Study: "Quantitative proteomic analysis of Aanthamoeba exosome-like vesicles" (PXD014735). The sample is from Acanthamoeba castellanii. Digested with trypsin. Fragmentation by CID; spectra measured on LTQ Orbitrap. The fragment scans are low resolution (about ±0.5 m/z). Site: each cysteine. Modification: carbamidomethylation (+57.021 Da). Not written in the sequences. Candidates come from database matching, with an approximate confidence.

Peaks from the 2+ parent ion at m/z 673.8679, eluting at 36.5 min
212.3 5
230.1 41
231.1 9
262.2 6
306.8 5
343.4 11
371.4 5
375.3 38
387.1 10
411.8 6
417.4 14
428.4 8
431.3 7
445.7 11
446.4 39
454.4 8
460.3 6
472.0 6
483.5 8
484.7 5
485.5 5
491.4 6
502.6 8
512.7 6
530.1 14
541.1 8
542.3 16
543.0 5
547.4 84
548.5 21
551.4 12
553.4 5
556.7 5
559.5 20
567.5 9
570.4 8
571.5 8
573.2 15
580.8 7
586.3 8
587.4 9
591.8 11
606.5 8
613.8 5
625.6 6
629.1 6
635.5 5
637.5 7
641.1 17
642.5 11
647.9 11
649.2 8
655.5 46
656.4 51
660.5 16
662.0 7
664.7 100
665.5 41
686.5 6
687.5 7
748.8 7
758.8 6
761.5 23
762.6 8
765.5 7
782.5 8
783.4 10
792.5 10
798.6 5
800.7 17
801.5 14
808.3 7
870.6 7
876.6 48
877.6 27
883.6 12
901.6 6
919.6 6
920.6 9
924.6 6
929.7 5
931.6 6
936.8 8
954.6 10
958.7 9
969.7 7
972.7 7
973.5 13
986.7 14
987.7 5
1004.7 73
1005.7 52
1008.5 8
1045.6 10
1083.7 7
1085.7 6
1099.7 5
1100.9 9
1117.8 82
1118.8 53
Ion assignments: y3 375.3, y4 446.4, y5 547.4, y6 660.5, y7 761.5, y8 876.6, y9 1004.7, y10 1117.8, y10(2+) 559.5, b2 230.1, b3 343.4, b5 586.3, b6 687.5, b7 800.7, b8 901.6, b9 972.7, y4-H2O 428.4, y6-H2O 642.5, y10-H2O 1099.7, b2-H2O 212.3, b4-NH3 454.4, b7-H2O 782.5, b7-NH3 783.4, b8-H2O 883.6, b9-H2O 954.6, parent-H2O(2+) 664.7, y5 iso1 548.5, y7 iso1 762.6, y8 iso1 877.6, y9 iso1 1005.7, y10 iso1 1118.8
Peptide candidates:
1) TQIQDTITATVR, firm, 99%
Molecular formula: C56H99N17O21 | Protein: LBP / BPI / CETP family, Cterminal domain containing protein (ACA1_368250, L8GY12) | Position in protein: 169-180 | Measured neutral mass: 1345.721 Da